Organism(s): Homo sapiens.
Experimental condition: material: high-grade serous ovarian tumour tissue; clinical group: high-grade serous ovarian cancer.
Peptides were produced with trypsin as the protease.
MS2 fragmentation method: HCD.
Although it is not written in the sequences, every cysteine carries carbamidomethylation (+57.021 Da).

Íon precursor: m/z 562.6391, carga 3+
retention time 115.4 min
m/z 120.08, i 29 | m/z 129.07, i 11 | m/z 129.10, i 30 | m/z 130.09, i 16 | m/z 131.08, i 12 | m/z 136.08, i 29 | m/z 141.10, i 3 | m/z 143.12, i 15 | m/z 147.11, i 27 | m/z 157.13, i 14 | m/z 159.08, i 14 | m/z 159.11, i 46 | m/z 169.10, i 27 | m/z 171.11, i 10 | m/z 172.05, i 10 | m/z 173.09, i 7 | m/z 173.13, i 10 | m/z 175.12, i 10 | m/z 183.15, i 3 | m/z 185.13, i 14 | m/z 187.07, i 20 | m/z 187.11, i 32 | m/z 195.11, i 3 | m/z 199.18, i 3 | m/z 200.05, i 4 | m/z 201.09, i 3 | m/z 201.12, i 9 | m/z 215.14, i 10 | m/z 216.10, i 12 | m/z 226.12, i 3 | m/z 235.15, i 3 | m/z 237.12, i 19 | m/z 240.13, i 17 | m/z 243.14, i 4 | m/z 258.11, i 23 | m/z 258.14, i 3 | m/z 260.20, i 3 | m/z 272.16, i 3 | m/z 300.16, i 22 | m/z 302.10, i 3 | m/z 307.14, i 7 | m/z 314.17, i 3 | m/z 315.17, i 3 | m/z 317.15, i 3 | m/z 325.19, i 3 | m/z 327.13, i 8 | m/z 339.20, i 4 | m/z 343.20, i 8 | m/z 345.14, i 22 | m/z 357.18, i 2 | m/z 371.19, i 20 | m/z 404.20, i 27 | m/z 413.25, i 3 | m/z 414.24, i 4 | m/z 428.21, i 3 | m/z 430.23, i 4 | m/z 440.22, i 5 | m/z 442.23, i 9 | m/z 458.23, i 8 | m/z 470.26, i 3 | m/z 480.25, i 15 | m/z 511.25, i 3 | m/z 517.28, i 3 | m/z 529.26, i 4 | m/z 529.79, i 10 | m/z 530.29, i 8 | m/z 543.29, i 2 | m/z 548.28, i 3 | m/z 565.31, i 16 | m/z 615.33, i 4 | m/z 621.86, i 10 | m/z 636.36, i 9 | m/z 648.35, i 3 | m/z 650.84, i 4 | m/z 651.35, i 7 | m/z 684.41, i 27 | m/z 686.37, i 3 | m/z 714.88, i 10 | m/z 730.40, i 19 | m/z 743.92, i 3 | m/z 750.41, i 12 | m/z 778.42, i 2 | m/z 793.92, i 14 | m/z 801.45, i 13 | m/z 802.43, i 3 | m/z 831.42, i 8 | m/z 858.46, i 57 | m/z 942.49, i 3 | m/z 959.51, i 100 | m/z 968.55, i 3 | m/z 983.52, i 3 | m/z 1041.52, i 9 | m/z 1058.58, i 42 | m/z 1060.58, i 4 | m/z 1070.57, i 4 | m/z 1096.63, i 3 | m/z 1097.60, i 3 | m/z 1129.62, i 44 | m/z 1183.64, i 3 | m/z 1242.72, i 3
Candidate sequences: {"VSAGEIAVTGAGRLPCK": 0.99}
PTMs: only the fixed ones; Chemical formula: C71H124N22O23S; Calculated monoisotopic mass: 1684.8930 Da; Precursor mass error: +1.4 ppm; Cleavages seen: 15 of 16; Source protein: Protein mono-ADP-ribosyltransferase PARP9 (PARP9, Q8IXQ6); Location: 175-191; Residues whose order the peaks leave open: G12-R13
Assignments:
* 129.07 = int. AG
* 129.10 = y1-H2O
* 130.09 = y1-NH3
* 131.08 = int. SA-CO
* 143.12 = int. AV-CO
* 147.11 = y1
* 157.13 = int. IA-CO
* 159.08 = int. SA
* 159.11 = a2
* 169.10 = b2-H2O
* 171.11 = int. AV
* 173.13 = int. VT-CO
* 185.13 = int. IA
* 187.07 = int. GE
* 187.11 = b2
* 201.12 = int. VT
* 215.14 = int. EI-CO
* 216.10 = int. SAG
* 240.13 = b3-H2O
* 243.14 = int. EI
* 258.11 = int. AGE
* 272.16 = int. AVT
* 300.16 = int. GEI
* 307.14 = y2
* 314.17 = int. EIA
* 315.17 = b4
* 345.14 = int. SAGE
* 371.19 = int. AGEI
* 404.20 = y3
* 480.25 = y9++
* 517.28 = y4
* 529.79 = y10++
* 565.31 = y11++
* 621.86 = y12++
* 686.37 = y13++
* 714.88 = y14++
* 730.40 = y6
* 750.41 = y15++
* 793.92 = y16++
* 801.45 = y7
* 858.46 = y8
* 942.49 = y9-NH3
* 959.51 = y9
* 1058.58 = y10
* 1129.62 = y11